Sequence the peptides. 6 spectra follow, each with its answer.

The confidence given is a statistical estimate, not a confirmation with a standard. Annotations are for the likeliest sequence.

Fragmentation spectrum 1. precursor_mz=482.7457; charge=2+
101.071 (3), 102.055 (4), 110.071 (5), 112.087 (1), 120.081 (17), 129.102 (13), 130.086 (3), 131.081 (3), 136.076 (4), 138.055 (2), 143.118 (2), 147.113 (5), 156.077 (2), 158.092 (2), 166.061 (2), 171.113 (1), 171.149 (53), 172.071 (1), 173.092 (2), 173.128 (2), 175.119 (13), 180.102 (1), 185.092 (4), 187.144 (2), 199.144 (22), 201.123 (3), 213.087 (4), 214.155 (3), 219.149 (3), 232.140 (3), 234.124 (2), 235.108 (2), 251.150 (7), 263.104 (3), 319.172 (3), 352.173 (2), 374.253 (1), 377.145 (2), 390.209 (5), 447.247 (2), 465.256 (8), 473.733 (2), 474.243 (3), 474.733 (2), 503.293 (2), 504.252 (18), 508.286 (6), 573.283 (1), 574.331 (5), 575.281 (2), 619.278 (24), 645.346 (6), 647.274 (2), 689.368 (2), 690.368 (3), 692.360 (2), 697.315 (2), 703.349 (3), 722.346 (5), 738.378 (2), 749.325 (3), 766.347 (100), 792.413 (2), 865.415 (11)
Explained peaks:
- 766.347: y7
- 171.149: a2
- 619.278: y6
- 199.144: b2
- 504.252: y5
- 120.081: imm(F)
- 175.119: y1
- 865.415: y8
- 390.209: y4
- 232.140: y2
- 319.172: y3
- 263.104: internal FD
- 749.325: y7-17
- 235.108: internal FD-28
- 575.281: b5
- 158.092: y1-17
- 377.145: internal FDN
- 112.087: imm(R-17)
Possible identities:
  VVFDNASGR, probability 0.99

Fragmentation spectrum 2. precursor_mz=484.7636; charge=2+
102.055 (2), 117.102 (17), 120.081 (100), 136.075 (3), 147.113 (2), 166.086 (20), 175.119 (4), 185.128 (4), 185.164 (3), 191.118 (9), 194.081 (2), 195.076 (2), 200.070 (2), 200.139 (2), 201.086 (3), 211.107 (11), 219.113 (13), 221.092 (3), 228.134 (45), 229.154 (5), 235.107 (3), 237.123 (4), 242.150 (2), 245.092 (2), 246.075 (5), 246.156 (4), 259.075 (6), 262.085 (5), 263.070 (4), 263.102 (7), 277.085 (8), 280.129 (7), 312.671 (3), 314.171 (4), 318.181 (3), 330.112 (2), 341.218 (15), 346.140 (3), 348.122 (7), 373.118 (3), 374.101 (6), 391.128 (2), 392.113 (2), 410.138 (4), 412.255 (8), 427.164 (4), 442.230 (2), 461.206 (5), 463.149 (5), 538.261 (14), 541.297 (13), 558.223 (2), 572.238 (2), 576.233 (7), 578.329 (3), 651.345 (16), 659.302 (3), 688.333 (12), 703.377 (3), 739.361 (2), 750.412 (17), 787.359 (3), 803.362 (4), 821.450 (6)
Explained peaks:
- 120.081: imm(F)
- 750.412: y6
- 651.345: y5
- 538.261: y4
- 219.113: b2
- 191.118: a2
- 821.450: y7
- 175.119: y1
- 246.156: y2
- 318.181: b3
- 136.075: imm(Y)
- 102.055: imm(E)
Possible identities:
  FAVLYEAR, probability 0.99

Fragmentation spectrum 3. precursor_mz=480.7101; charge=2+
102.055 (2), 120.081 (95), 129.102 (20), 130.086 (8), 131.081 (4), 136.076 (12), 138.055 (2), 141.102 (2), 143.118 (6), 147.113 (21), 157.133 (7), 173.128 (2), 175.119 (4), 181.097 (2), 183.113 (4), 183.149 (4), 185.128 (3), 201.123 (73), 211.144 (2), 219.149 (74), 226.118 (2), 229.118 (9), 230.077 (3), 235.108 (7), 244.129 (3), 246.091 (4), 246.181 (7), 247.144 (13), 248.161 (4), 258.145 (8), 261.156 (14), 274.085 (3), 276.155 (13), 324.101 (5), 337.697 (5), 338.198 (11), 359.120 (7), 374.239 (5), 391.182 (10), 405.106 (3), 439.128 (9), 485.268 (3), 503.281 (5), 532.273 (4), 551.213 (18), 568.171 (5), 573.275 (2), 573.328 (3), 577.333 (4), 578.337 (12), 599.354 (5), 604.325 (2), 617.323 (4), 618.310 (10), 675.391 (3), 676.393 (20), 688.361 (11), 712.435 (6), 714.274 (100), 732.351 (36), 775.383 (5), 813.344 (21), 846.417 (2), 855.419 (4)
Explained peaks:
- 714.274: y5
- 120.081: imm(F)
- 219.149: a2
- 813.344: y6
- 147.113: y1
- 129.102: y1-18
- 551.213: y4
- 276.155: y2
- 247.144: b2
- 136.076: imm(Y)
- 391.182: y3
- 439.128: internal YC(+57.02)D
- 130.086: y1-17
- 258.145: y2-18
- 568.171: internal YC(+57.02)DE
- 324.101: internal YC(+57.02)
- 405.106: internal C(+57.02)DE
- 102.055: imm(E)
Possible identities:
  FVYC(+57.02)DEK, probability 0.99

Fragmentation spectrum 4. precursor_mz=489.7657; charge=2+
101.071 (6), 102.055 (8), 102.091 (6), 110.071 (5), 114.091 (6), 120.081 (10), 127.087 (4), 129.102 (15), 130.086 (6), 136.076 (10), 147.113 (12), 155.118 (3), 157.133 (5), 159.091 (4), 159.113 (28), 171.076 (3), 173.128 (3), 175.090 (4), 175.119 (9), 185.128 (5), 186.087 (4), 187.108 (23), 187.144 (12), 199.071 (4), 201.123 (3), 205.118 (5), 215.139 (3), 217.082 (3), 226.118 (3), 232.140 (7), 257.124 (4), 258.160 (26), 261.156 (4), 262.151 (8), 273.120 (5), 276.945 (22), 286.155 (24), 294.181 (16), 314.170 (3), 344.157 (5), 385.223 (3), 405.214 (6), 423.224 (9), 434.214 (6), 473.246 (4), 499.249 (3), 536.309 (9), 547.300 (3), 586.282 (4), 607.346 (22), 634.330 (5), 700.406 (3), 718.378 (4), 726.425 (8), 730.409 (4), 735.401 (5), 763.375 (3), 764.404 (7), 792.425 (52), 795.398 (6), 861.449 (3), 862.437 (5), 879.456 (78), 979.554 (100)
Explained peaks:
- 879.456: y8
- 792.425: y7
- 159.113: a2
- 187.108: b2
- 607.346: y5
- 294.181: y2
- 129.102: y1-18
- 147.113: y1
- 120.081: imm(F)
- 423.224: y3
- 536.309: y4
- 102.055: imm(E)
- 130.086: y1-17
- 405.214: y3-18
- 101.071: imm(Q)
- 157.133: internal AL-28
- 735.401: y6
- 862.437: y8-17
- 273.120: internal SGQ
- 344.157: internal SGQA
- 185.128: internal AL
- 718.378: y6-17
- 186.087: internal GQ
- 257.124: internal GQA
- 861.449: y8-18
- 226.118: b3-18
- 314.170: internal ALE
Possible identities:
  VSGQALEFK, probability 0.99

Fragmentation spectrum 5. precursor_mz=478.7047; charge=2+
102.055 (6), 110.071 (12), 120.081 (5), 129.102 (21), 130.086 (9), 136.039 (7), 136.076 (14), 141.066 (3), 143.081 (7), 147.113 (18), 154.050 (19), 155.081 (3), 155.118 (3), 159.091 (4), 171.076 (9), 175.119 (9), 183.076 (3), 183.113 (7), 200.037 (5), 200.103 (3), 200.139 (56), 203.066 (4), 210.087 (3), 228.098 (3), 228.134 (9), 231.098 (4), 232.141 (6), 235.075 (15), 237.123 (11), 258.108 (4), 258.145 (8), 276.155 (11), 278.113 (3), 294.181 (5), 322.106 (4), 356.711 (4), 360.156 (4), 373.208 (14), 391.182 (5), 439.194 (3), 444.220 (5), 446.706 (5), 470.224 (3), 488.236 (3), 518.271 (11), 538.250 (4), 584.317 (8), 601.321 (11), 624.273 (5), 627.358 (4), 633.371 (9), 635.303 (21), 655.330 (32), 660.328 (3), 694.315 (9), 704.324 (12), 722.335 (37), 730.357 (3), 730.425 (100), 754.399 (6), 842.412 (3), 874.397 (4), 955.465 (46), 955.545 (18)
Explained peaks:
- 722.335: y6
- 635.303: y5
- 129.102: y1-18
- 147.113: y1
- 235.075: b2
- 704.324: y6-18
- 276.155: y2
- 130.086: y1-17
- 171.076: b2-64
- 258.145: y2-18
- 102.055: imm(E)
- 446.706: prec-64^2+
- 120.081: imm(F)
- 391.182: y3
- 322.106: b3
- 258.108: b3-64
- 360.156: internal PFD
- 538.250: y4
Possible identities:
  SM(+15.99)SPFDEK, probability 0.99

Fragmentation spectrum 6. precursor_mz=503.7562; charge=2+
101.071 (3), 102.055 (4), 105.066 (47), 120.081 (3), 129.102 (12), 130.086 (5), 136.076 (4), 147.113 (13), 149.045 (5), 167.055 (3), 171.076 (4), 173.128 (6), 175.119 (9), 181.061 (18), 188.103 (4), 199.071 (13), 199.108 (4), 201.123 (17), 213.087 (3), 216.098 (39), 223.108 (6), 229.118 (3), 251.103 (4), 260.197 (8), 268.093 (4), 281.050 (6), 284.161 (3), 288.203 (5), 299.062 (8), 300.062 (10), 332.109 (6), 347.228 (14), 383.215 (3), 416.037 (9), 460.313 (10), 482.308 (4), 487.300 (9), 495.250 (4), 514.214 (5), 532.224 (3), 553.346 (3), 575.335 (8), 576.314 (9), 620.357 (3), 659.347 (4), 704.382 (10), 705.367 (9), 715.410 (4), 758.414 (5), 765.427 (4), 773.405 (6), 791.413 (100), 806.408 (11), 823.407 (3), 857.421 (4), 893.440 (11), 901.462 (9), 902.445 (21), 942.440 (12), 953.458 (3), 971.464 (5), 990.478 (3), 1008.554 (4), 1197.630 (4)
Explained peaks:
- 791.413: y7
- 216.098: b2
- 902.445: y8-17
- 201.123: internal LS
- 347.228: y3
- 147.113: y1
- 199.071: b2-17
- 129.102: y1-18
- 460.313: y4
- 704.382: y6
- 901.462: y8-18
- 260.197: y2
- 575.335: y5
- 332.109: internal SED
- 173.128: internal LS-28
- 773.405: y7-18
- 130.086: y1-17
- 102.055: imm(E)
- 188.103: a2
- 229.118: internal DL
- 101.071: imm(Q)
Possible identities:
  SQSEDLSLK, probability 0.99

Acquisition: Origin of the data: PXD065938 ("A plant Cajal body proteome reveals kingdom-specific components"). The material is from Nicotiana benthamiana. The digesting enzyme was trypsin. The software merged each recognised isotope cluster into one peak at charge 1.